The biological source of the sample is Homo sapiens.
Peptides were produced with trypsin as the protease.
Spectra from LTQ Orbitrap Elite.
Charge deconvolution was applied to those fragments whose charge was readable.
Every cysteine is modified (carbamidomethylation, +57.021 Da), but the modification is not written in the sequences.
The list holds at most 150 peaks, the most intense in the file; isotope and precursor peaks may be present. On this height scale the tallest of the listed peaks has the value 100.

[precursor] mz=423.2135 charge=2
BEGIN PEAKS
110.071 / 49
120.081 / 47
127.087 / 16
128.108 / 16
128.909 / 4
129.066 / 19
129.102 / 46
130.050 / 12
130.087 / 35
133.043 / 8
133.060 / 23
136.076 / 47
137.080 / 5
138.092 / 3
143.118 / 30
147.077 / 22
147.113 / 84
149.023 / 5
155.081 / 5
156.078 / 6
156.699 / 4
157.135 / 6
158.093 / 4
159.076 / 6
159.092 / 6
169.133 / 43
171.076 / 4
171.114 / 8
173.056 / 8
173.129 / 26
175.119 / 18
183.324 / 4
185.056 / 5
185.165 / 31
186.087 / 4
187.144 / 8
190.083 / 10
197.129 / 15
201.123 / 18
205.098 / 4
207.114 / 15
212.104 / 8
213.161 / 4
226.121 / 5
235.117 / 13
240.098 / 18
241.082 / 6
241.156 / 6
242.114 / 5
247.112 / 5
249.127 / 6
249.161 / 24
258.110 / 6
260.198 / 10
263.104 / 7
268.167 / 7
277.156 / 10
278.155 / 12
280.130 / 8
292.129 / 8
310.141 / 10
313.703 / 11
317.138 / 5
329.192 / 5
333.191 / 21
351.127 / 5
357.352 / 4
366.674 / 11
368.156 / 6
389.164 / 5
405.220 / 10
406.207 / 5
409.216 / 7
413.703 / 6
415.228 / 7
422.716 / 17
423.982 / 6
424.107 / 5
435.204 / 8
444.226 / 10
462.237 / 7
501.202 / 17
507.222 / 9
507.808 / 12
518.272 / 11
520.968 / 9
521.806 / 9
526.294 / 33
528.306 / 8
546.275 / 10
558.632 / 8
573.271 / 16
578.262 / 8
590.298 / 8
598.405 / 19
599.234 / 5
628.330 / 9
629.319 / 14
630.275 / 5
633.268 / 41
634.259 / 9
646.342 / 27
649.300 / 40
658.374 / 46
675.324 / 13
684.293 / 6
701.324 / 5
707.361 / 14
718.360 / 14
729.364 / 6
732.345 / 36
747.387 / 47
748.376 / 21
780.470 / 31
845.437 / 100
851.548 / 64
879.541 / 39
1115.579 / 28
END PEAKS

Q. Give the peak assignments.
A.
147.113 y1 +K
278.155 y2 +M
507.222 y5 +GGD
578.262 y6 +A
649.300 y7 +A
748.376 y8 +V
197.129 b2 +PV
268.167 b3 +A
129.102 y1-H2O
130.087 y1-NH3
169.133 a2

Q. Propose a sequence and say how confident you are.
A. PVAAGGDMK (99%)